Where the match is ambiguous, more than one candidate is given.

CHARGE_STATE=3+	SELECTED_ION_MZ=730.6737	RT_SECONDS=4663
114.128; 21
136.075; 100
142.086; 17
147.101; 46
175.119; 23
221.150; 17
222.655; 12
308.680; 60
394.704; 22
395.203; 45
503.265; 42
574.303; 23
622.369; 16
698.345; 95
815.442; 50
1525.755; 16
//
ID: (tmt)-SADALAGYAAS(ph)DGDGDRLR
Confidence: moderate
Alternatives: (tmt)-SADALAGY(ph)AASDGDGDRLR [very weak]
The doubt is over which residue is modified.
Protein match: Brain-enriched guanylate kinase-associated protein (Begain, Q68EF6) | Residues: 514-532 | Protein's organism: Mus musculus | Measured neutral mass: 2188.999 Da
Annotated peaks, assuming the first:
  136.075 imm. Y
  175.119 y1+
  222.655 y3++
  308.680 y5++
  394.704 y7++
  503.265 b3+
  574.303 b4+
  815.442 b7+

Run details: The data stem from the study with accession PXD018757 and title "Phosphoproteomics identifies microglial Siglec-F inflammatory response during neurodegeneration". The sample comes from Mus musculus. Experimental condition: method: TMT labelled, phosphopeptide enrichment, LC-MS/MS. Digest: trypsin. Fragmentation type: HCD.